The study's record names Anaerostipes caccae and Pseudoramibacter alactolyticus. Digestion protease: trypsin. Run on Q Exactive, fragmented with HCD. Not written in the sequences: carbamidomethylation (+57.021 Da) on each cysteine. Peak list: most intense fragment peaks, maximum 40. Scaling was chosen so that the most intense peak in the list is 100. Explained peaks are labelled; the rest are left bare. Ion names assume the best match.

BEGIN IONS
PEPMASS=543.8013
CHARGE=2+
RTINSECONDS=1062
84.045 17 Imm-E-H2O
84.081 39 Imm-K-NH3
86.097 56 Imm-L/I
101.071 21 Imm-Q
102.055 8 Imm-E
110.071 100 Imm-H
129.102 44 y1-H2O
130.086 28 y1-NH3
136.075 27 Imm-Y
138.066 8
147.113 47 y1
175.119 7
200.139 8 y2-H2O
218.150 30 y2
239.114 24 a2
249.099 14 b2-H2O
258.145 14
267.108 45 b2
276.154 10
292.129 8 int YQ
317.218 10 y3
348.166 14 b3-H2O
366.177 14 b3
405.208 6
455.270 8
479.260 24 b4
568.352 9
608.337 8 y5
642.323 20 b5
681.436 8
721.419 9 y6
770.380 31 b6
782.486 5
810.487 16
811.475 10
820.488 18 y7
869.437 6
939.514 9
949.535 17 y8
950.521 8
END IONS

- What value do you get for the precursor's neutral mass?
  Computed: 1085.588 Da. Method: (m/z − 1.00728) × 2.

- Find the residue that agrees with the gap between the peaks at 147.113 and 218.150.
  The gap comes to 71.037. The residue that fits is alanine (A), residue mass 71.037.

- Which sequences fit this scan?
  HEVLYQVAK - 0.99

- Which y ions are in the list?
  y1, y2, y3, y5, y6, y7 and y8.

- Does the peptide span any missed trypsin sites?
  Missed cleavages: none.